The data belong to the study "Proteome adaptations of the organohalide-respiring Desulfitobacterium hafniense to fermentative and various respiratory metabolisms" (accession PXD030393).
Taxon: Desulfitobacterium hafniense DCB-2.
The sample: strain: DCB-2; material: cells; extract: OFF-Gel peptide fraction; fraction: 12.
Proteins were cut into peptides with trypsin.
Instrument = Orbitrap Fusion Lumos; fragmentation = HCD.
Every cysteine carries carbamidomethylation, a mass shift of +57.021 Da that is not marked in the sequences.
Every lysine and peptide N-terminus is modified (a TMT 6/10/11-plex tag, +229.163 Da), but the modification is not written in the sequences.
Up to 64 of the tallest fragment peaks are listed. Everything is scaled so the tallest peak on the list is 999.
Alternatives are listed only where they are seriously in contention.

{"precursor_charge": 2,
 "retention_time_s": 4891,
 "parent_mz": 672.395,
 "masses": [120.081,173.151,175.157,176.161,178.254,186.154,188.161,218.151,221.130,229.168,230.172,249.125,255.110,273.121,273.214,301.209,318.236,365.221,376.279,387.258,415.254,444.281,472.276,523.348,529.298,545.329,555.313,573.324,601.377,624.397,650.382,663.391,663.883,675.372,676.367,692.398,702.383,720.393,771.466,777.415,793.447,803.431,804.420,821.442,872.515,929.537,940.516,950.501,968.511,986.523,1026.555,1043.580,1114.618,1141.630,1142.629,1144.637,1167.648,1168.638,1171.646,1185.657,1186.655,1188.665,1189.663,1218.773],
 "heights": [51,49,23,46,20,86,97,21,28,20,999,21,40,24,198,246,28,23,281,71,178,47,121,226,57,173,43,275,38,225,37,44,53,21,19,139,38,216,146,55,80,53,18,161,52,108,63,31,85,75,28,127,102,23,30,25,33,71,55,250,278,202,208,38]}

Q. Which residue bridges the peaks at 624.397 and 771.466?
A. The gap amounts to 147.069; the matching residue is phenylalanine (F) at residue mass 147.068.

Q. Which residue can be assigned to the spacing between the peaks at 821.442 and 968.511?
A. The separation is 147.069, consistent with phenylalanine (F) at residue mass 147.068.

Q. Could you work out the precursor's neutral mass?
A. Using (m/z − 1.00728) × 2, the mass is 1342.775 Da.

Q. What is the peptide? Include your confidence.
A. {"ANGTFTFK": "99%"}

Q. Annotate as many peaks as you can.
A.
| m/z | ion |
|---|---|
| 230.172 | tag ion |
| 376.279 | y1 |
| 573.324 | b4 |
| 301.209 | b1 |
| 523.348 | y2 |
| 624.397 | y3 |
| 720.393 | b5 |
| 273.214 | a1 |
| 415.254 | b2 |
| 545.329 | a4 |
| 821.442 | b6 |
| 771.466 | y4 |
| 692.398 | a5 |
| 1043.580 | y7 |
| 472.276 | b3 |
| 929.537 | y6 |
| 968.511 | b7 |
| 793.447 | a6 |
| 387.258 | a2 |
| 940.516 | a7 |
| 803.431 | b6-H2O |
| 663.883 | p-NH3²⁺ |
| 872.515 | y5 |
| 120.081 | imm. F |
| 444.281 | a3 |
| 663.391 | p-H2O²⁺ |
| 555.313 | b4-H2O |
| 255.110 | NGT-H2O internal |
| 702.383 | b5-H2O |
| 950.501 | b7-H2O |
| 221.130 | TF-CO internal |
| 1026.555 | y7-NH3 |
| 273.121 | NGT internal |
| 249.125 | TF internal |
| 804.420 | b6-NH3 |

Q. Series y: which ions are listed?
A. y1, y2, y3, y4, y5, y6 and y7.

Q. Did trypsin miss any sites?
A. The peptide contains none.

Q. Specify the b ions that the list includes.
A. b1, b2, b3, b4, b5, b6 and b7.